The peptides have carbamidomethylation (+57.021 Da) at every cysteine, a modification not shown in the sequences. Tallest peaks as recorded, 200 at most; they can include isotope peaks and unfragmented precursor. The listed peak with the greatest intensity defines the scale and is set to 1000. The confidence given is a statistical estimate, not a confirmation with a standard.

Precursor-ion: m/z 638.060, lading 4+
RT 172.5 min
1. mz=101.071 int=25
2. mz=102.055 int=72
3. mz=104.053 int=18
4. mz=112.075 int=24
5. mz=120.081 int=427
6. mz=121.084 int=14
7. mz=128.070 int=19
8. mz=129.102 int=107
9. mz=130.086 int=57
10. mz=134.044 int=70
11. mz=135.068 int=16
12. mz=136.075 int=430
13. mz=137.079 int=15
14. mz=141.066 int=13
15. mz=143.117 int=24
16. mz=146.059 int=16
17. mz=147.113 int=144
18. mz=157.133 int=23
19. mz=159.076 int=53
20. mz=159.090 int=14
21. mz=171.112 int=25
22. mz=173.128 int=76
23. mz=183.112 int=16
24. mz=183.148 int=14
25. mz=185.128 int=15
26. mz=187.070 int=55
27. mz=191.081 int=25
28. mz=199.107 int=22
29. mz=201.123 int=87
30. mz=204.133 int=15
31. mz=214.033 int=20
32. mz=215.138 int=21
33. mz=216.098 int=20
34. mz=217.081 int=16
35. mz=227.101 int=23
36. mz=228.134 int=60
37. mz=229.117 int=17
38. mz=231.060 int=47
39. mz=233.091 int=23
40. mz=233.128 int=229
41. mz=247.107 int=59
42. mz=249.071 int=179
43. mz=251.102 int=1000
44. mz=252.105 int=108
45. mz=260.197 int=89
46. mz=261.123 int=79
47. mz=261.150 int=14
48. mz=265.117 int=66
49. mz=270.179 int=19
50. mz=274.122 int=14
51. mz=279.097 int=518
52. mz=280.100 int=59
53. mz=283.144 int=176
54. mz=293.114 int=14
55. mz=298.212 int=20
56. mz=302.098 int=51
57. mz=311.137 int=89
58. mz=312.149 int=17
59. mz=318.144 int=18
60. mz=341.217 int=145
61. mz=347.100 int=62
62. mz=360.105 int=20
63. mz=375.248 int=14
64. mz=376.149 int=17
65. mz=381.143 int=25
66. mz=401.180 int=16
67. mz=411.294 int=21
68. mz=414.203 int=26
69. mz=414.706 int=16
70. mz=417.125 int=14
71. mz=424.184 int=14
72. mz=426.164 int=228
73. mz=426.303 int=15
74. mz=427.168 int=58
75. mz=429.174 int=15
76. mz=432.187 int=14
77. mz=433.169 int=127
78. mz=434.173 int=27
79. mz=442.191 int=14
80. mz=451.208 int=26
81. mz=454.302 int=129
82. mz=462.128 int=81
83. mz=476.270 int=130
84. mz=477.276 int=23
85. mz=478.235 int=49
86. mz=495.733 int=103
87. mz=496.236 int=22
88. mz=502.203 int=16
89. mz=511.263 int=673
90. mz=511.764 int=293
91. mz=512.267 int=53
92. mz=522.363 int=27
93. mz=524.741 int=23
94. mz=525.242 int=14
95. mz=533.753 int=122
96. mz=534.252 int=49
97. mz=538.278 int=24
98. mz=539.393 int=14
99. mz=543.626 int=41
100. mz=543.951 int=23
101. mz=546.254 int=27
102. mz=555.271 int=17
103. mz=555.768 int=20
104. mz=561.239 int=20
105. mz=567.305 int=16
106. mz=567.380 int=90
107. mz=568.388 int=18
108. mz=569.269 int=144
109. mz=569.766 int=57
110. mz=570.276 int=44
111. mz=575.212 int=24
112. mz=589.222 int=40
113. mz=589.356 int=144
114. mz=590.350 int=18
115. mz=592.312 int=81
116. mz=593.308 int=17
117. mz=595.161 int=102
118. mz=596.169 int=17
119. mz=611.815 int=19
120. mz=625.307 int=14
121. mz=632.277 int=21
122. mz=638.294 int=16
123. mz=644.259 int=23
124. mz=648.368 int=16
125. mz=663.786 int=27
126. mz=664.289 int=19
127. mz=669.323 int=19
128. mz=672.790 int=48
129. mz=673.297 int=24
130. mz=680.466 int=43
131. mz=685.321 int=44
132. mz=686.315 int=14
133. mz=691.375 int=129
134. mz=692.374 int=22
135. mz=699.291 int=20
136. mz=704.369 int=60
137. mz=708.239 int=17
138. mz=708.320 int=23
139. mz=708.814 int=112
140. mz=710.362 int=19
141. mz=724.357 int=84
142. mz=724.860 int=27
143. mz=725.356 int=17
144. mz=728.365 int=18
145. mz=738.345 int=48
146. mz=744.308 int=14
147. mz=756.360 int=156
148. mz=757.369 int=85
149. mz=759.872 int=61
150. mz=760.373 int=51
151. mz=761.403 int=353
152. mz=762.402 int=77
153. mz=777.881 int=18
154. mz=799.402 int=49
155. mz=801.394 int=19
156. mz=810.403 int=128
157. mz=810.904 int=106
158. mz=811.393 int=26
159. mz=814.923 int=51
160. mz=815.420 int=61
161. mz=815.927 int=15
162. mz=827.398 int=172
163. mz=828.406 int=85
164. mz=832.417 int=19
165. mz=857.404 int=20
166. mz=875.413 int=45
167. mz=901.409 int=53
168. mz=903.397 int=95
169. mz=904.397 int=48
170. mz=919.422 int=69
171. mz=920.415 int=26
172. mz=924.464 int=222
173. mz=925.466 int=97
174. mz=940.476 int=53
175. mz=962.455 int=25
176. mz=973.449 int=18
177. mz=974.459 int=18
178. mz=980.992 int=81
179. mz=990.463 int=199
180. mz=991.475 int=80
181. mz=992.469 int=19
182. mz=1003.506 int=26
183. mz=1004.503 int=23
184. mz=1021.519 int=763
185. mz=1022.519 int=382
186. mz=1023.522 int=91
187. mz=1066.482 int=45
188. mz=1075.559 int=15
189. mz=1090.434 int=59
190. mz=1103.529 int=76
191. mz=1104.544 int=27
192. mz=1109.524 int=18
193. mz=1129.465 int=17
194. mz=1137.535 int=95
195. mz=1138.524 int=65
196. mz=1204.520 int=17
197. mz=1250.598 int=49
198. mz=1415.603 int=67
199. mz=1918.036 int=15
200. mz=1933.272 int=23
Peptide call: DYFYASRPESQALPYGDISELK 99%
Modifications: none
Formula: C116H169N27O38
Monoisotopic mass: 2548.2122 Da
Matched intensity: 59%
Bond coverage: 13 of 21
Species: Homo sapiens
Neutral mass: 2548.211 Da
Order not fixed by the main ion series: D1-Y2, A5-R7, P8-Q11, G16-D17, S19-E20
Ions assigned:
immonium Q 101.071
immonium E 102.055
immonium F 120.081
immonium F iso1 121.084
y1-18 129.102
y1-17 130.086
immonium Y 136.075
immonium Y iso1 137.079
int AS-18 141.066
y1 147.113
int AL-28 157.133
int AS 159.076
int IS-28 173.128
int IS-18 183.112
int AL 185.128
int PE-28 199.107
int IS 201.123
int SQ 216.098
int ES 217.081
int PE 227.101
int DI 229.117
int PY-28 233.128
a2 251.102
a2 iso1 252.105
y2 260.197
int PY 261.123
b2 279.097
b2 iso1 280.100
int YF-28 283.144
int YF 311.137
int PYG 318.144
b3 426.164
b3 iso1 427.168
int PYGD 433.169
int PYGD iso1 434.173
int PESQ 442.191
y4 476.270
y4 iso1 477.276
y9^2 511.263
y9^2 iso1 511.764
y9^2 iso2 512.267
int PYGDI 546.254
b4 589.222
y5 589.356
b11-18^2 663.786
b11-18^2 iso1 664.289
b11^2 672.790
b11^2 iso1 673.297
b12^2 708.320
y7 761.403
y7 iso1 762.402
b7 903.397
b7 iso1 904.397
y8 924.464
y8 iso1 925.466
y18^2 980.992
y9-18 1003.506
y9-18 iso1 1004.503
y9 1021.519
y9 iso1 1022.519
y9 iso2 1023.522
b12 1415.603

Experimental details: Sample from Homo sapiens. Experimental condition: material: colorectal tissue, microdissected cells (FFPE); clinical group: normal mucosa. Protein cleavage by trypsin. Ions fragmented via HCD.